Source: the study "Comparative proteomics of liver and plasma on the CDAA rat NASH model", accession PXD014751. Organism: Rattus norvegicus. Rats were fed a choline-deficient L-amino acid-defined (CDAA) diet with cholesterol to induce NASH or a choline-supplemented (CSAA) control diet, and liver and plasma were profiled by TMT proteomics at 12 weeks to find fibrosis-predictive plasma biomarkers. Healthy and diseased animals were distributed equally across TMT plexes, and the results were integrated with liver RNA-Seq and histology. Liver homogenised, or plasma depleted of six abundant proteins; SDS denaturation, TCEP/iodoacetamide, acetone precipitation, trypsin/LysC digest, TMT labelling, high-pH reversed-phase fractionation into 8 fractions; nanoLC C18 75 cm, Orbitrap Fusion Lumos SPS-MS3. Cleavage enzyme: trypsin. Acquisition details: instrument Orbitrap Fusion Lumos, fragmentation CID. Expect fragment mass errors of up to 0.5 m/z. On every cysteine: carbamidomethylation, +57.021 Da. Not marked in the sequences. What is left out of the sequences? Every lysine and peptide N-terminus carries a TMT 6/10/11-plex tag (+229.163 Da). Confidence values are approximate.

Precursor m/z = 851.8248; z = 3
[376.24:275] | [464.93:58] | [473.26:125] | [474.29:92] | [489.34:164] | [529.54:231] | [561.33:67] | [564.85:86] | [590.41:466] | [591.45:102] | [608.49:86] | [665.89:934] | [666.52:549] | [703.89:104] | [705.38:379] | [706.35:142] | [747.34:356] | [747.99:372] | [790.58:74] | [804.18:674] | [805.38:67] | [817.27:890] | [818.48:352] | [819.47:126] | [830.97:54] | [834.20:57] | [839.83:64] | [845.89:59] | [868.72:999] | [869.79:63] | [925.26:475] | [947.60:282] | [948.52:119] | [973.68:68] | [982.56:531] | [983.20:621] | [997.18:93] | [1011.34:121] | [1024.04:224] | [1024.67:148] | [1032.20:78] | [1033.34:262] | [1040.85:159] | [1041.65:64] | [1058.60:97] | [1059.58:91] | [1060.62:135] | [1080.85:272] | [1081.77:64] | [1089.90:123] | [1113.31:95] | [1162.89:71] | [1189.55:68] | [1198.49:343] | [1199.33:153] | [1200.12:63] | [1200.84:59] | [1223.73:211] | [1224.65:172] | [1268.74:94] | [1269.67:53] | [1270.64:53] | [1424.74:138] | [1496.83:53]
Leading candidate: VLKEEASDYLELDTIK (prob. 0.99)
Chemical formula: C107[13C]12H196N21[15N]3O36
Calculated mass: 2552.4558 Da
Backbone bonds with an ion: 13 of 15
Protein's organism: Rattus norvegicus
Cleavage: one end was not made by the enzyme
Marked peaks:
  376.24 y1
  464.93 b4^2
  489.34 y2
  529.54 b5^2
  564.85 b6^2
  590.41 y3
  591.45 y3 isotope
  608.49 b7^2
  665.89 b8^2
  705.38 y4
  706.35 y4 isotope
  747.34 b9^2
  804.18 b10^2
  818.48 y5
  819.47 y5 isotope
  845.89 p-H2O^3
  868.72 b11^2
  925.26 b12^2
  947.60 y6
  948.52 y6 isotope
  973.68 b13-H2O^2
  982.56 b13^2
  1024.04 b14-H2O^2
  1033.34 b14^2
  1060.62 y7
  1089.90 b15^2
  1113.31 y15^2
  1223.73 y8
  1224.65 y8 isotope
  1496.83 y11